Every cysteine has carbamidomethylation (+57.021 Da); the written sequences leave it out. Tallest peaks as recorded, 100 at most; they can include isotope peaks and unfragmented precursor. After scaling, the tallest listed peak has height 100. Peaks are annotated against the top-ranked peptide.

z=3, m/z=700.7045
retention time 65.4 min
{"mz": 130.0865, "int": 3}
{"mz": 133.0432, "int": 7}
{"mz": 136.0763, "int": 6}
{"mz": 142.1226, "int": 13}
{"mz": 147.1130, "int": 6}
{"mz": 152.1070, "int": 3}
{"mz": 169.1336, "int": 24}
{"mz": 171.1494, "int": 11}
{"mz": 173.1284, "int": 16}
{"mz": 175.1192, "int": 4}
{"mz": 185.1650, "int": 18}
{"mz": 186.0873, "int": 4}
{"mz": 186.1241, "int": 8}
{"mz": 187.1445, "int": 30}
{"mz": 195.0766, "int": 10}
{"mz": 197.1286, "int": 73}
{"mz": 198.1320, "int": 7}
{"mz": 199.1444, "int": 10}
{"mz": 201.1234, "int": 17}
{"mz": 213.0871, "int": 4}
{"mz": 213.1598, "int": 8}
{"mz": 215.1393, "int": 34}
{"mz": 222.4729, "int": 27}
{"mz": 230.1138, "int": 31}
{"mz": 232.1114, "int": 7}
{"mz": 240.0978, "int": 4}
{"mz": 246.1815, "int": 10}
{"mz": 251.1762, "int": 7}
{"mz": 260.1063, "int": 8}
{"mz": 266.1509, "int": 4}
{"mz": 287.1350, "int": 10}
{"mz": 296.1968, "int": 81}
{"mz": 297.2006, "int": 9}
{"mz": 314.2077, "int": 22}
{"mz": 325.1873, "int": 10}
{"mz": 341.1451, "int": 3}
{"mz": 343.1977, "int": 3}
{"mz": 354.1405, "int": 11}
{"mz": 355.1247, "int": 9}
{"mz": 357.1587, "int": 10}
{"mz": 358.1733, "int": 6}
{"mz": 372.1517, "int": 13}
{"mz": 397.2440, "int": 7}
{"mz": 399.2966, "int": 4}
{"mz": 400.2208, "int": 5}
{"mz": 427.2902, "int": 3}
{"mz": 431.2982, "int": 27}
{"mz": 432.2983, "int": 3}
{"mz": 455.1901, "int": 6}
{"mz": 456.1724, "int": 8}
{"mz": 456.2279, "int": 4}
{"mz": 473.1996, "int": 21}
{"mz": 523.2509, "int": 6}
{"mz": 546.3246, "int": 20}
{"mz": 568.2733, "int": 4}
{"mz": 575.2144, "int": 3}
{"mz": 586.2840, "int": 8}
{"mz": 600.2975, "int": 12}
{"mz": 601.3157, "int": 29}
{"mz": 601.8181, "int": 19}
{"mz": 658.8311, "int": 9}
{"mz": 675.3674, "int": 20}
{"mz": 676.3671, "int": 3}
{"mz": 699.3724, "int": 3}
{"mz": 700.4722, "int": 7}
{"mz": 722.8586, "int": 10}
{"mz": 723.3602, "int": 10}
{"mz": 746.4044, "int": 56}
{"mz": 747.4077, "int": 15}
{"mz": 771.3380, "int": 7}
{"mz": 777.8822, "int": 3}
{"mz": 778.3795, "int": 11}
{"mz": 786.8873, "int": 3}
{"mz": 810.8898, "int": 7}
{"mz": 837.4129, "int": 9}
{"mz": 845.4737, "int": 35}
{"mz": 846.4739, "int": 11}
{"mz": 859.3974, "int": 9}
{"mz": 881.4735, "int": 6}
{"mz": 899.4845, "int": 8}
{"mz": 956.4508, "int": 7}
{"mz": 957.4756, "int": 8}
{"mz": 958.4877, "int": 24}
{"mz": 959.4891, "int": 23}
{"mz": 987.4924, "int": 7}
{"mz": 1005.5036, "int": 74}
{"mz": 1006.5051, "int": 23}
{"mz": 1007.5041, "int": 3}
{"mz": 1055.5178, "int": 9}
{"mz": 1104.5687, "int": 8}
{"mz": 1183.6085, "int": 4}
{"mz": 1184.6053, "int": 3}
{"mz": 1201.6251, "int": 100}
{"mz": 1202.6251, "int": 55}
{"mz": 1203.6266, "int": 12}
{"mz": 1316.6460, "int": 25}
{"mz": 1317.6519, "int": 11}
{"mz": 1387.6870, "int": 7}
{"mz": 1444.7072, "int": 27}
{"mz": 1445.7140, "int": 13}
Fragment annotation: y1-NH3+ 130.0865, immonium C(cam) 133.0432, y1+ 147.1130, internal TV-CO 173.1284, internal VI-CO 185.1650, internal QG 186.0873, internal GK 186.1241, a2+ 187.1445, b2-H2O+ 197.1286, b2-H2O+ isotope 198.1320, internal TV 201.1234, internal DP 213.0871, internal VI 213.1598, b2+ 215.1393, internal TQ 230.1138, internal VC-CO 232.1114, y2+ 246.1815, internal VC 260.1063, internal TQG 287.1350, b3-H2O+ 296.1968, b3-H2O+ isotope 297.2006, b3+ 314.2077, internal ITQ-H2O 325.1873, internal GADP 341.1451, internal ITQ 343.1977, internal PVC 357.1587, internal TQGA 358.1733, internal QGAD 372.1517, a4+ 399.2966, internal ITQG 400.2208, b4+ 427.2902, y4+ 431.2982, y4+ isotope 432.2983, internal PVCV 456.2279, y5+ 546.3246, y11++ 601.3157, y11++ isotope 601.8181, y12++ 658.8311, y6+ 675.3674, y6+ isotope 676.3671, y14++ 722.8586, y14++ isotope 723.3602, y7+ 746.4044, y7+ isotope 747.4077, y15-H2O++ 777.8822, y15-NH3++ 778.3795, y15++ 786.8873, y16++ 837.4129, y8+ 845.4737, y8+ isotope 846.4739, b9-H2O+ 881.4735, b9+ 899.4845, y9-H2O+ 987.4924, y9+ 1005.5036, y9+ isotope 1006.5051, y9+ 2nd isotope 1007.5041, y10+ 1104.5687, y11-H2O+ 1183.6085, y11-H2O+ isotope 1184.6053, y11+ 1201.6251, y11+ isotope 1202.6251, y11+ 2nd isotope 1203.6266, y12+ 1316.6460, y12+ isotope 1317.6519, y13+ 1387.6870, y14+ 1444.7072, y14+ isotope 1445.7140
Rank 1: ITVITQGADPVCVAEDGKVK (0.99)
Modifications: only the fixed ones
Intensity explained: 78%

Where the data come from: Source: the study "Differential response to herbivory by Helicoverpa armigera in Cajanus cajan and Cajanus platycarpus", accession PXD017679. Organism of origin: Cajanus cajan. The sample: material: leaf. Protease: trypsin. Tandem mass spectra were obtained on Q Exactive HF.